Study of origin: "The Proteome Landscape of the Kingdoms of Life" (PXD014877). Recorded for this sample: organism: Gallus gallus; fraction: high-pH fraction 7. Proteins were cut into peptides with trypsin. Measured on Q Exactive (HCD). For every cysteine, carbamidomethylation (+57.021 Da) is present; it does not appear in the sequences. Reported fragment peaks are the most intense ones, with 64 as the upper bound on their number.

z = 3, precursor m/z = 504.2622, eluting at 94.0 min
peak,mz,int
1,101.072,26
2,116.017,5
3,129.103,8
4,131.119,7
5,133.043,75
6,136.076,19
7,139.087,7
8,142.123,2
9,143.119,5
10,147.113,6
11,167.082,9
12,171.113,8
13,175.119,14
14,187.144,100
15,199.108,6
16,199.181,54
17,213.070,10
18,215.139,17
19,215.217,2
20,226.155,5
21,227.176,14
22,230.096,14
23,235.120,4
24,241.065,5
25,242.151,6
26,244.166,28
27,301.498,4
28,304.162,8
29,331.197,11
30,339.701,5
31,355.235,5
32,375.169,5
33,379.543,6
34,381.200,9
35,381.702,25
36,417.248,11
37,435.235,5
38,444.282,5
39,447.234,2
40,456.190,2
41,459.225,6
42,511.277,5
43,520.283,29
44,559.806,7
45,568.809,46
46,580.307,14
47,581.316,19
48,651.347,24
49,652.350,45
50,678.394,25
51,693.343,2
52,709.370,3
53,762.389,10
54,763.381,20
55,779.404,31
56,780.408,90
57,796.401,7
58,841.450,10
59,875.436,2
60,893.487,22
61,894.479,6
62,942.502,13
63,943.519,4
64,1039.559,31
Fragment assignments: 187.14: a2, 133.04: imm. C(cam), 568.81: y10++, 1039.56: y9, 520.28: y9++, 244.17: y2, 678.39: y6, 136.08: imm. Y, 215.14: b2, 942.50: y8, 331.20: y3, 841.45: y7, 129.10: y1-H2O, 559.81: y10-H2O++, 147.11: y1, 459.23: internal-PPTY, 379.54: y10+++, 375.17: b3, 435.24: internal-PHLS, 339.70: y6++, 226.16: y2-H2O, 444.28: y4, 511.28: y9-H2O++, 709.37: internal-PTYPHL, 456.19: internal-CPPT
Shortlist:
#1 TLCPPTYPHLSPK	high, 99%
Calculated monoisotopic mass: 1509.7650 Da
Matched intensity: 46%
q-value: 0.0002
Neutral mass: 1509.765 Da
Order not fixed by the main ion series: T1-L2, P8-H9